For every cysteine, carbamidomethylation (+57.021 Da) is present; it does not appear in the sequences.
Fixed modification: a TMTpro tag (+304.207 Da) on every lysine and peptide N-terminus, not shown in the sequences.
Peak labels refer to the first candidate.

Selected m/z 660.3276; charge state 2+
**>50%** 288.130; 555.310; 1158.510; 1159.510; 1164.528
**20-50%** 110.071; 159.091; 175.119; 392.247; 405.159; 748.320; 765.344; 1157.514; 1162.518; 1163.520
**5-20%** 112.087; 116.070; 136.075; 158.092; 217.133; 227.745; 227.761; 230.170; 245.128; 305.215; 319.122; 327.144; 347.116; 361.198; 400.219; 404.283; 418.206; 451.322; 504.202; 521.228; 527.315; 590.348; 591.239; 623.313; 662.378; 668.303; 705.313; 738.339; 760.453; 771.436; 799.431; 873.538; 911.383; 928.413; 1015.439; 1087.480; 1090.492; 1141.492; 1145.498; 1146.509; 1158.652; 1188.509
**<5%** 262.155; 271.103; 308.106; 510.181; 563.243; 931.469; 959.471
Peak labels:
ion	m/z
imm(R-NH3)	112.087
imm(Y)	136.075
y1-NH3+	158.092
imm(W)	159.091
y1+	175.119
intact tag	305.215
y2+	361.198
b1+	392.247
internal PFC	405.159
y3-NH3+	504.202
y3+	521.228
a2+	527.315
b2+	555.310
internal PFCW	591.239
y4+	668.303
y5-NH3+	748.320
y5+	765.344
a4+	771.436
b4+	799.431
y6-NH3+	911.383
y6+	928.413
Leading candidate: SYPFCWR, very strong, 99%
Mods: only the fixed ones | Calculated mass: 1318.6453 Da | Intensity explained: 34% | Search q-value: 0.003 | Protein: Isoleucine--tRNA ligase, cytoplasmic (IARS1, P41252) | Position in protein: 396-402 | Protein's organism: Homo sapiens | Neutral mass: 1318.641 Da | Order taken from the database: none

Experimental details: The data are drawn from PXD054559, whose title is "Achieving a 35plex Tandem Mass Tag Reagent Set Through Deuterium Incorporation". The biological material was derived from Homo sapiens. Cell lysis in 8 M urea/EPPS, reduction (TCEP), alkylation (iodoacetamide), chloroform-methanol precipitation, Lys-C/trypsin digestion, TMTpro/TMTproD labelling with bridge channel, pooling, Sep-Pak desalting; Orbitrap Exploris 480 / Eclipse LC-MS/MS. Conditions of this sample: material: cells. Digestion enzyme: trypsin. Fragmentation was carried out by HCD.